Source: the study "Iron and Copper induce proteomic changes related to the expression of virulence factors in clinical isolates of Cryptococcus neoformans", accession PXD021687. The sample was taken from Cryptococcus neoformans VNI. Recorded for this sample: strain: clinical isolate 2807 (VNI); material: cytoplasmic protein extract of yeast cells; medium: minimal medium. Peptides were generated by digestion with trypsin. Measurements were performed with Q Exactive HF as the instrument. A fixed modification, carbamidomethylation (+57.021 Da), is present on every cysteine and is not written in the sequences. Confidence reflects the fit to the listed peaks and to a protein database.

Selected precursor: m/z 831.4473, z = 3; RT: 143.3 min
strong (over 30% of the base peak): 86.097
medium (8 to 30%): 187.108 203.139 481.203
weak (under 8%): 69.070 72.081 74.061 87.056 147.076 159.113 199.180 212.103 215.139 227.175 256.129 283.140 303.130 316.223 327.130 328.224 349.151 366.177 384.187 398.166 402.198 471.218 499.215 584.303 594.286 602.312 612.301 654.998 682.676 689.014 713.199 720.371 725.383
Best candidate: VSSGASIIEEIHSAAIDPNATLLIA
Posterior probability: 60%
Precursor neutral mass: 2491.320 Da
Assignments:
203.139 y2
316.223 y3
187.108 b2
402.198 b5
602.312 b7
256.129 b3-H2O
384.187 b5-H2O
471.218 b6-H2O
584.303 b7-H2O
159.113 a2
199.180 int(II-CO)
212.103 int(PN)
215.139 int(TL)
227.175 int(II)
283.140 int(PNA)
303.130 int(SSGA)
327.130 int(DPN)
328.224 int(TLL)
398.166 int(DPNA)
72.081 V immonium
74.061 T immonium
86.097 L/I immonium
87.056 N immonium